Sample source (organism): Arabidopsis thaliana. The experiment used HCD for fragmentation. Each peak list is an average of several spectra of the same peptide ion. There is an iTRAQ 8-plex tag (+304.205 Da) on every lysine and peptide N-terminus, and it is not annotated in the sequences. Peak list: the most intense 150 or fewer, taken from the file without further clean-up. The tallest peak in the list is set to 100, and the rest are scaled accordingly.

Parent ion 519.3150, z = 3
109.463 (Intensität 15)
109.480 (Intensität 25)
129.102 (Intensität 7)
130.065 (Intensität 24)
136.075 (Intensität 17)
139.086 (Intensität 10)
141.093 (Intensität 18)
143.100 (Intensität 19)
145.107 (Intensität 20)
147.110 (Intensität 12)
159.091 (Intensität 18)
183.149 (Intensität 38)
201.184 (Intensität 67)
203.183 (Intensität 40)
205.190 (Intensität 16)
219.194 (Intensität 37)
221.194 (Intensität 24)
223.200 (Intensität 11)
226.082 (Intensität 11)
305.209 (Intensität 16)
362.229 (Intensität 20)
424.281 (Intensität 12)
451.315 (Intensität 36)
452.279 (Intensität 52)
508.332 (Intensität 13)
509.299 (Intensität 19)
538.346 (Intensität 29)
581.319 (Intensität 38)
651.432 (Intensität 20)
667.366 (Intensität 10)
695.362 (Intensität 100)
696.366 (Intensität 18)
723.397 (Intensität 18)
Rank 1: FENPILSK
ID confidence: 0.99
Alternatives: none
Mods: only the fixed ones; Chemical formula: C58[13C]14H118N16[15N]2O19; Calculated mass: 1554.9231 Da; Intensity explained: 40%; Bonds covered: 6 of 7; Taxon: Arabidopsis thaliana
Peaks accounted for: 451.32 y1 +K; 538.35 y2 +S; 651.43 y3 +L; 452.28 b1 +F; 581.32 b2 +E; 695.36 b3 +N; 424.28 a1; 667.37 a3; 305.21 cleaved tag; 696.37 b3 M+1